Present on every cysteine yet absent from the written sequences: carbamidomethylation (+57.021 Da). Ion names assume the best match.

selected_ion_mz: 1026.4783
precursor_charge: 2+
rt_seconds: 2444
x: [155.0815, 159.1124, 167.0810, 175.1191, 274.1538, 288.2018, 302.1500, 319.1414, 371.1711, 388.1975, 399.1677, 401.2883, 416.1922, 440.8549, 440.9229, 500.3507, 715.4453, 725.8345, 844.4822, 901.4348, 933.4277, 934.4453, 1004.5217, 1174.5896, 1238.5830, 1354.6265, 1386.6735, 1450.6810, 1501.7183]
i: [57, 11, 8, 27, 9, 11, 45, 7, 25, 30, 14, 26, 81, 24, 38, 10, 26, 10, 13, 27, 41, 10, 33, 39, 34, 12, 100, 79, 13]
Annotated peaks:
175.1191 y1
288.2018 y2
401.2883 y3
500.3507 y4
715.4453 y6
844.4822 y7
1004.5217 y8
1238.5830 y10
1450.6810 y12
725.8345 y12²⁺
933.4277 y16²⁺
1174.5896 y10-CH4SO
1386.6735 y12-CH4SO
901.4348 y16-CH4SO²⁺
159.1124 a2
302.1500 internal-PGF
319.1414 internal-GFN
416.1922 internal-PGFN
Best hit: SVPGFNPDSM[+15.9949]CESQVIIR
Conf.: firm, 99%
Competing matches: none in contention
Share of listed intensity explained: 72%
Bond coverage: 10 of 17
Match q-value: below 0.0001
Precursor neutral mass: 2050.942 Da
Residues the ladder does not order: S1-V2, P3-N6, P7-D8, S9-M10, S13-Q14

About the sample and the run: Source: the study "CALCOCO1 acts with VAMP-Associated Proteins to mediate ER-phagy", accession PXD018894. The sample was prepared from Homo sapiens. The study asks which proteins interact with the autophagy receptor CALCOCO1 and how it mediates ER-phagy. EGFP-CALCOCO1 was immunoprecipitated from stably expressing HEK293 cells and bound proteins were identified by mass spectrometry, filtered against a GFP control pull-down. Sample details: strain: Flp-In T-REx HEK293; material: cell lysate; genotype: stable expression of EGFP-CALCOCO1; treatment: bait: EGFP-CALCOCO1; extract: GFP immunoprecipitate. The proteins underwent trypsin digestion. MS instrument: Q Exactive | fragmentation: HCD.